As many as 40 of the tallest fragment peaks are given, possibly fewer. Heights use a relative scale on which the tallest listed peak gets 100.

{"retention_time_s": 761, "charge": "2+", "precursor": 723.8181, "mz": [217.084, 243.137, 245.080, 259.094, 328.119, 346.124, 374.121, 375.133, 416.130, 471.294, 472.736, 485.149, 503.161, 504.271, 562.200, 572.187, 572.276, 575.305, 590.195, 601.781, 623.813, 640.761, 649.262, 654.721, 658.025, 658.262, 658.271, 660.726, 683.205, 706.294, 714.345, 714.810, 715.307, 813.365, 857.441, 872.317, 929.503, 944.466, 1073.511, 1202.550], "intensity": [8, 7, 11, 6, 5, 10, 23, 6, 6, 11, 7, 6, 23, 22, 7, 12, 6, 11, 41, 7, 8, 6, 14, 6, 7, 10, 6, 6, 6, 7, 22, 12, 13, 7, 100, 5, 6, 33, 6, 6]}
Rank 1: DEEESPGQAKDEL - high, 99%
Modified residues: none
Monoisotopic mass: 1445.6158 Da
Error: +4.0 ppm
Share of listed intensity explained: 76%
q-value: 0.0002
Source protein: Calreticulin (Calr, P14211)
Neutral mass: 1445.622 Da
Stretches of unproven order: D1-E2, P6-Q8, K10-E12
Peak identities: y8 = 857.441; b5 = 590.195; y9 = 944.466; b4 = 503.161; b3 = 374.121; y4 = 504.271; b12-H2O^2 = 649.262; precursor-NH3^2 = 715.307; b5-H2O = 572.187; precursor-H2O^2 = 714.810; b2 = 245.080; y5 = 575.305; a3 = 346.124; a2 = 217.084; y11^2 = 601.781; y9^2 = 472.736; a5 = 562.200; y2-H2O = 243.137; b4-H2O = 485.149; y11 = 1202.550; y10 = 1073.511; b12^2 = 658.271; internal-EE = 259.094; b8 = 872.317

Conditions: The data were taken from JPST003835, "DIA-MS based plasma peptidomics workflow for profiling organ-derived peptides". The sample was obtained from Mus musculus. The sample: material: liver; extract: endogenous peptide extract. The spectra come from peptides that were not subjected to protease digestion. Acquisition instrument: timsTOF HT.